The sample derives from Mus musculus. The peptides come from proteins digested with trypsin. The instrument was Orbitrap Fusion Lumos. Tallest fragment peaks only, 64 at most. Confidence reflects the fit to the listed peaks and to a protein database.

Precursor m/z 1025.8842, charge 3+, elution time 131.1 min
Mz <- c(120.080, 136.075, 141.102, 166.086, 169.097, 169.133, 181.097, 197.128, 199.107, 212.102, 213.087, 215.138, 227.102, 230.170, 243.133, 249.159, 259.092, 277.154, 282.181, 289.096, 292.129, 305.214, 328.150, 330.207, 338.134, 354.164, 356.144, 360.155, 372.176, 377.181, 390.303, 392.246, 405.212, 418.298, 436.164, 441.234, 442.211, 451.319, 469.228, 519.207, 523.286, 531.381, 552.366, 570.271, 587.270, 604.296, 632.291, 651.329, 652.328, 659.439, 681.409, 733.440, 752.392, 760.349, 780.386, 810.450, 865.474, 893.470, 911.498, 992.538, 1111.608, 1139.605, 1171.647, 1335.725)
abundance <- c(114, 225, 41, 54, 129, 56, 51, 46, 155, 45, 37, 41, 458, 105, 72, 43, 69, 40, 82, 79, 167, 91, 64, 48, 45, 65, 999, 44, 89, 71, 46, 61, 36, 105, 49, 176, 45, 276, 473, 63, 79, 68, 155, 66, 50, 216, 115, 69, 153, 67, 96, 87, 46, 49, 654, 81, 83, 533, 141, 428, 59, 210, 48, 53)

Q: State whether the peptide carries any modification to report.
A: Yes, this peptide has a TMTpro tag on the N-terminus, carbamidomethylation on C13 and a TMTpro tag on K21.

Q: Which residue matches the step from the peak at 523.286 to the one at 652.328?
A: Peak-to-peak difference 129.042; matches glutamate (E), residue mass 129.043.

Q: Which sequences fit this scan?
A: (+304.21)-SMEQIVFPVPAIC(+57.02)QFLTEETK(+304.21) (99%)

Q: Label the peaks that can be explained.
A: immonium F (120.080); internal PAI (282.181); cleaved tag (305.214); b1 (392.246); internal C(+57.02)QF (436.164); internal PAIC(+57.02) (442.211); y1 (451.319); b2 (523.286); y2 (552.366); internal PAIC(+57.02)Q (570.271); b3 (652.328); y3 (681.409); a4 (752.392); b4 (780.386); y4 (810.450); a5 (865.474); b5 (893.470); y5 (911.498); b6 (992.538); a7 (1111.608); b7 (1139.605); y7 (1171.647); b9 (1335.725)